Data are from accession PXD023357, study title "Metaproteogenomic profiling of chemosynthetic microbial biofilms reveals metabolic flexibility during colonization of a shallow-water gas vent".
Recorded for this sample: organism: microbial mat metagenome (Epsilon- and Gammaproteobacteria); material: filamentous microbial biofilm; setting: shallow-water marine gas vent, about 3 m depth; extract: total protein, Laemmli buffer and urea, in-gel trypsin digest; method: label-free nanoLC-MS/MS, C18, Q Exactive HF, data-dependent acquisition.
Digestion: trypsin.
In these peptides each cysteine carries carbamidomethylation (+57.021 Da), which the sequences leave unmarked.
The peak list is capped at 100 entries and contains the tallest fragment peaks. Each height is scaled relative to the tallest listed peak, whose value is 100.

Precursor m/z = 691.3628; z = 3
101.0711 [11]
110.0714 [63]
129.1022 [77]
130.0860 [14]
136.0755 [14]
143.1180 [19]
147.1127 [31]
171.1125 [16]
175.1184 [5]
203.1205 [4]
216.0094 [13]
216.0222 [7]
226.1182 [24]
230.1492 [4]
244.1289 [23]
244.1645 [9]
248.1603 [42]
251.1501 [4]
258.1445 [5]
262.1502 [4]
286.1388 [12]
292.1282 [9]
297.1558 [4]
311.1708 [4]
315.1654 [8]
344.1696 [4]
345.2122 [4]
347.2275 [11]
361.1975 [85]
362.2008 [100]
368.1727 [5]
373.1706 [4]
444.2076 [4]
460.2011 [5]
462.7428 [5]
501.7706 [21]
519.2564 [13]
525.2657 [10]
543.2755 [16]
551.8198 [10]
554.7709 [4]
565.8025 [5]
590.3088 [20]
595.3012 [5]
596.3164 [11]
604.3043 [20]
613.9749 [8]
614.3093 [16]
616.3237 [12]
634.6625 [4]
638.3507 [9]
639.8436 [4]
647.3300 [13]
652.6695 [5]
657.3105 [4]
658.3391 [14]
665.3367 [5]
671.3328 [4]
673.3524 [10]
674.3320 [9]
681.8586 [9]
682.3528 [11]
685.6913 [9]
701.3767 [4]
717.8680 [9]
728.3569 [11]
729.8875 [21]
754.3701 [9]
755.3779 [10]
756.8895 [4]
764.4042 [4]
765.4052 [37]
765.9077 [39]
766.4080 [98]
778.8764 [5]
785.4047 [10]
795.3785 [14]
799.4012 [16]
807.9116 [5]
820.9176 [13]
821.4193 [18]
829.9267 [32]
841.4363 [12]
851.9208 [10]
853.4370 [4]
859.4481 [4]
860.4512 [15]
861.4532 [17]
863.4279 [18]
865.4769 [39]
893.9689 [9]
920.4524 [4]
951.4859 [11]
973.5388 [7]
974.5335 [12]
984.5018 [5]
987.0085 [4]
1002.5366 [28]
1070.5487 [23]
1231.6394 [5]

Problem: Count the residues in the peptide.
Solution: Residues: 20.

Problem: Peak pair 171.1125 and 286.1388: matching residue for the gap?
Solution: With a residue mass of 115.0269, aspartate (D) matches the gap of 115.0263.

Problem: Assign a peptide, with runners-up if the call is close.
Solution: VADKEAGGITQHVGAYQVTK (secure, 99%)

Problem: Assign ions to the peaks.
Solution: 101.0711 is imm(Q), 110.0714 is imm(H), 129.1022 is y1-H2O, 130.0860 is y1-NH3, 136.0755 is imm(Y), 143.1180 is a2, 147.1127 is y1, 171.1125 is b2, 230.1492 is y2-H2O, 244.1289 is int DK, 248.1603 is y2, 258.1445 is a3, 286.1388 is b3, 292.1282 is int YQ, 315.1654 is int ADK, 347.2275 is y3, 373.1706 is int DKE, 444.2076 is int ADKE, 462.7428 is b10-H2O²⁺, 501.7706 is y9²⁺, 525.2657 is b5-H2O, 543.2755 is b5, 565.8025 is y10²⁺, 595.3012 is b12-H2O²⁺, 596.3164 is y17³⁺, 604.3043 is b12²⁺, 614.3093 is b6, 616.3237 is y11²⁺, 634.6625 is y18³⁺, 638.3507 is y5, 658.3391 is y19³⁺, 671.3328 is b7, 673.3524 is b14-H2O²⁺, 682.3528 is b14²⁺, 685.6913 is precursor-NH3³⁺, 701.3767 is y13²⁺, 717.8680 is b15²⁺, 728.3569 is b8, 729.8875 is y14²⁺, 756.8895 is y15-NH3²⁺, 765.4052 is y15²⁺, 765.9077 is y15²⁺ iso1, 766.4080 is y7, 799.4012 is b16²⁺, 820.9176 is y16-H2O²⁺, 821.4193 is y16-NH3²⁺, 829.9267 is y16²⁺, 841.4363 is b9, 863.4279 is b17²⁺, 865.4769 is y8, 893.9689 is y17²⁺, 951.4859 is y18²⁺, 987.0085 is y19²⁺, 1002.5366 is y9, 1070.5487 is b11, 1231.6394 is y11